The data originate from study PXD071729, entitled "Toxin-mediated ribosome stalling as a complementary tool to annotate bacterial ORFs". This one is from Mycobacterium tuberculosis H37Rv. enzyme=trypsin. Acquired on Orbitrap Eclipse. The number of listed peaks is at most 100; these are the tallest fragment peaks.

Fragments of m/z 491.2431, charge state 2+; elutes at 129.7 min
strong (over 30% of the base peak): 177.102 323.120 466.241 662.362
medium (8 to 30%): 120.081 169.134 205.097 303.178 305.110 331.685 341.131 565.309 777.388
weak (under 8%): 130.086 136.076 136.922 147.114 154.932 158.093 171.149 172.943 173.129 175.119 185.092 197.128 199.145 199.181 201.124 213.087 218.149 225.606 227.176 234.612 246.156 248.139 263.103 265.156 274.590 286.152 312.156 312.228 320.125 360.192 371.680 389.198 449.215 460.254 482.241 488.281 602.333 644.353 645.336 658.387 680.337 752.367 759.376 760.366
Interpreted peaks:
| m/z | ion |
|---|---|
| 175.119 | y1 |
| 246.156 | y2 |
| 303.178 | y3 |
| 466.241 | y4 |
| 565.309 | y5 |
| 662.362 | y6 |
| 331.685 | y6^2 |
| 777.388 | y7 |
| 389.198 | y7^2 |
| 205.097 | b2 |
| 320.125 | b3 |
| 158.093 | y1-NH3 |
| 286.152 | y3-NH3 |
| 449.215 | y4-NH3 |
| 645.336 | y6-NH3 |
| 759.376 | y7-H2O |
| 760.366 | y7-NH3 |
| 177.102 | a2 |
| 482.241 | parent-H2O^2 |
| 169.134 | PV-CO internal |
| 185.092 | DP-CO internal |
| 197.128 | PV internal |
| 213.087 | DP internal |
| 263.103 | FD internal |
| 312.156 | DPV internal |
| 360.192 | PVY internal |
| 120.081 | immonium F |
| 136.076 | immonium Y |
Sequence: GFDPVYGAR
Chance of being right: 99%
Next best: n/a
PTMs: none | Protein: Chaperone protein ClpB (clpB, P9WPD1) | Residues whose order the peaks leave open: G1-F2